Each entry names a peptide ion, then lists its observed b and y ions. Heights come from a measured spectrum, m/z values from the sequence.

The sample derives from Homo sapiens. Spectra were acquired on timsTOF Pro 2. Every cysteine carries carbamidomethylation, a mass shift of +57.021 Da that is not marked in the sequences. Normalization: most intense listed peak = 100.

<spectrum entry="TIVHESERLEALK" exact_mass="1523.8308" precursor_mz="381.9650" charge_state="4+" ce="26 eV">
<mass_to_charge>226.1368 260.1969 331.2340 473.2718 476.7460 537.7931 573.3607 597.8093 606.3226 633.3279 655.8568 712.3988 858.5043 945.5364 952.4847 1074.5790 1211.6378</mass_to_charge>
<i>54 29 50 100 46 54 80 88 66 83 61 31 40 34 31 29 50</i>
<ion>"b4^2" "y2" "y3" "y8^2" "b8^2" "y9^2" "y5" "b10^2" "y10^2" "b11^2" "y11^2" "y12^2" "y7" "y8" "b8" "y9" "y10"</ion>
</spectrum>

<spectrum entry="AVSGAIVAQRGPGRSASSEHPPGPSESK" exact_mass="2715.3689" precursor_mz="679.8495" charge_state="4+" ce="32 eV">
<mass_to_charge>399.7032 798.3992 891.4663 935.4581 959.9957</mass_to_charge>
<i>88 58 97 44 100</i>
<ion>"y8^2" "y8" "b19^2" "y9" "b20^2"</ion>
</spectrum>

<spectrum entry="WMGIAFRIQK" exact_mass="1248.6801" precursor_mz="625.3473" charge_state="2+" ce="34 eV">
<mass_to_charge>318.1271 375.1485 488.2326 544.3566 559.2697 691.4250 706.3381 762.4621 862.4393 875.5461 932.5676 975.5233 1063.6082 1103.5819</mass_to_charge>
<i>16 17 2 13 7 21 16 34 12 6 100 12 30 5</i>
<ion>"b2" "b3" "b4" "y4" "b5" "y5" "b6" "y6" "b7" "y7" "y8" "b8" "y9" "b9"</ion>
</spectrum>

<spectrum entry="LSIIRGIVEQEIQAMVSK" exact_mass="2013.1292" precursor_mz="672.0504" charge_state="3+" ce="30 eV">
<mass_to_charge>234.1448 333.2133 426.7869 464.2537 491.3082 517.2710 535.2908 555.3375 581.7922 583.3926 619.8588 631.3265 640.4141 663.3494 676.4008 740.4301 753.4981 775.9487 776.4335 794.4298 850.9718 852.5665 905.4761 907.5139 951.0298 981.6091 1033.5347 1109.6677 1162.5773 1238.7103 1261.6456</mass_to_charge>
<i>54 56 39 56 81 58 21 57 76 52 89 24 31 66 57 100 68 94 54 58 84 40 68 46 54 34 67 31 46 55 27</i>
<ion>"y2" "y3" "b8^2" "y4" "b9^2" "y9^2" "y5" "b10^2" "y10^2" "b5" "b11^2" "y11^2" "b6" "y6" "b12^2" "b13^2" "b7" "b14^2" "y7" "y14^2" "y15^2" "b8" "y8" "y16^2" "y17^2" "b9" "y9" "b10" "y10" "b11" "y11"</ion>
</spectrum>